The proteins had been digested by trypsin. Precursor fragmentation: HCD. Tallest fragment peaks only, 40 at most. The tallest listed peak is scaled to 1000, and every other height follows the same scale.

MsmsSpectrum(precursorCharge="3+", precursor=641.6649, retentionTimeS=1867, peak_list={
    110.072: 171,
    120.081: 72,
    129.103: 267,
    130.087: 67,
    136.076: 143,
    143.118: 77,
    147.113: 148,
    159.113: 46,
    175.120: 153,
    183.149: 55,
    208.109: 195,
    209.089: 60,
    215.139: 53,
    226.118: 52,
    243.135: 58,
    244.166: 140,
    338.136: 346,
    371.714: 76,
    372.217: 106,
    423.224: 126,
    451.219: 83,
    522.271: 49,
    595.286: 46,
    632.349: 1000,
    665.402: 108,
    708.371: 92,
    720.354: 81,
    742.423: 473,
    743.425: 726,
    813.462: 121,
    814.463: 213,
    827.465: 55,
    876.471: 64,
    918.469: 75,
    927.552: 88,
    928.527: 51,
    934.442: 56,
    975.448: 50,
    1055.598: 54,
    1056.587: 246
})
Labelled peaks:
- 147.113: y1
- 720.354: y7
- 934.442: y9
- 595.286: b6
- 708.371: b7
- 876.471: b9
- 129.103: y1-H2O
- 130.087: y1-NH3
- 110.072: imm(H)
Proposed peptide: SAEAHVLPALDVSDADGKK
Certainty: 90%
Runners-up: none in contention
Modified residues: none
Elemental formula: C82H135N23O30
Precursor mass error: -0.9 ppm
Cleavages seen: 6 of 18
Residues the ladder does not order: S1-V6, P8-A9, D11-V12, S13-K18